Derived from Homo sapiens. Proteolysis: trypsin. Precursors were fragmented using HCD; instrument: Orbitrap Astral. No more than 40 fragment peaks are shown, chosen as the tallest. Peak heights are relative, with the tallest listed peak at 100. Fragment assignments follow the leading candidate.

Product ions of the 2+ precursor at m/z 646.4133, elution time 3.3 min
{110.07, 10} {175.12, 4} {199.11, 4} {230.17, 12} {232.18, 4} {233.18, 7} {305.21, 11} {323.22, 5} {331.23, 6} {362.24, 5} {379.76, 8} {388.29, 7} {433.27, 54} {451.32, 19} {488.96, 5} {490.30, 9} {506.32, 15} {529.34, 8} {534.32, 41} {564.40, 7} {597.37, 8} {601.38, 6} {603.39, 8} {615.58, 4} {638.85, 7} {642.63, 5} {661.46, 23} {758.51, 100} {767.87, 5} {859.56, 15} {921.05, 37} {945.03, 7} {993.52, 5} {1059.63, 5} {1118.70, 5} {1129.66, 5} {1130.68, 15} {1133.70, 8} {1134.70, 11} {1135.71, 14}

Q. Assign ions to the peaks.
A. 451.32 [y1 +K(tmtpro)], 564.40 [y2 +L], 661.46 [y3 +P], 758.51 [y4 +P], 379.76 [y4++], 534.32 [b3 +(tmtpro)-AAS], 506.32 [a3], 305.21 [cleaved tag]

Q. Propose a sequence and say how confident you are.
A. {"(tmtpro)-AASPPLK(tmtpro)": 0.90}